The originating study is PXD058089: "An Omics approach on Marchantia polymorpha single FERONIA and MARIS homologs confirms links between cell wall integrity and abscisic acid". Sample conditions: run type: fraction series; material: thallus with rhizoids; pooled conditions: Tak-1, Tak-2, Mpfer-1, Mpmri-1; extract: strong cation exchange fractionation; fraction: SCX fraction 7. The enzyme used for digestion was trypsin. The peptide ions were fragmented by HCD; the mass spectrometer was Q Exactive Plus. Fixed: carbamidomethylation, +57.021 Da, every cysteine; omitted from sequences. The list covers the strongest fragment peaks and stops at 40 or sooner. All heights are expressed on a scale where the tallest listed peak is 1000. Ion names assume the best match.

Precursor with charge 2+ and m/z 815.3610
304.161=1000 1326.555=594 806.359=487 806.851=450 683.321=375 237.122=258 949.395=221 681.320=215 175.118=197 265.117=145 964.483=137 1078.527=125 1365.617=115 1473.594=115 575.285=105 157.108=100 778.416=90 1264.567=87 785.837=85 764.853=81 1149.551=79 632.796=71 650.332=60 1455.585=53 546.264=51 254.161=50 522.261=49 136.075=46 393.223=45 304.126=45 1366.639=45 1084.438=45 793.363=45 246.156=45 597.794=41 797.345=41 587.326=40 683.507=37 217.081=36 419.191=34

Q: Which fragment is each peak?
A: 175.118 y1; 304.161 y2; 419.191 y3; 681.320 y5; 1084.438 y10; 1473.594 y13; 254.161 b2; 546.264 b4; 949.395 b9; 1326.555 b12; 1455.585 b13; 157.108 y1-H2O; 806.359 prec-H2O^2+; 806.851 prec-NH3^2+; 136.075 immonium Y

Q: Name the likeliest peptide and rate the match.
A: RPYEGGSSDYVDER (firm)
Probably co-isolated: TYTDANGEKQEFAR (2+), giving 246.156 y2; 265.117 b2; 393.223 y3; 522.261 y4; 778.416 y6; 964.483 y8; 1078.527 y9